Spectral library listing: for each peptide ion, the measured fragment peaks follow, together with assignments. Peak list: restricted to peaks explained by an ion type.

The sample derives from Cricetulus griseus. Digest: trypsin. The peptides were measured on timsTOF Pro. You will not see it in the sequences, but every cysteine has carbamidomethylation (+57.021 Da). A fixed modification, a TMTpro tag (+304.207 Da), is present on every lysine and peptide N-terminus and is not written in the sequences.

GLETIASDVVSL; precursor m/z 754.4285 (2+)
215.103/2.8 <int DV>
219.135/7.0 <y2>
362.234/4.0 <b1>
399.260/1.7 <y4-H2O>
604.364/16.3 <b3>
687.399/38.8 <b4-H2O>
705.410/100.0 <b4>
790.496/2.4 <a5>
800.478/14.9 <b5-H2O>
818.493/43.1 <b5>
889.529/30.4 <b6>
976.559/3.6 <b7>
1091.596/53.6 <b8>
1162.664/2.8 <a9>
1190.662/7.6 <b9>
How sure: confident, 99%

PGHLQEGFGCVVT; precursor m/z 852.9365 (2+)
110.072/33.6 <Imm-H>
120.080/23.9 <Imm-F>
568.352/4.6 <a3>
596.343/10.8 <b3>
709.430/17.7 <b4>
837.493/13.5 <b5>
966.535/12.6 <b6>
1023.559/14.1 <b7>
1170.615/22.2 <b8>
1227.632/38.1 <b9>
1359.679/57.7 <a10>
1370.651/7.4 <b10-NH3>
1387.671/100.0 <b10>
1458.736/24.8 <a11>
1486.742/53.8 <b11>
1557.810/4.1 <a12>
1585.809/10.5 <b12>
How sure: confident, 99%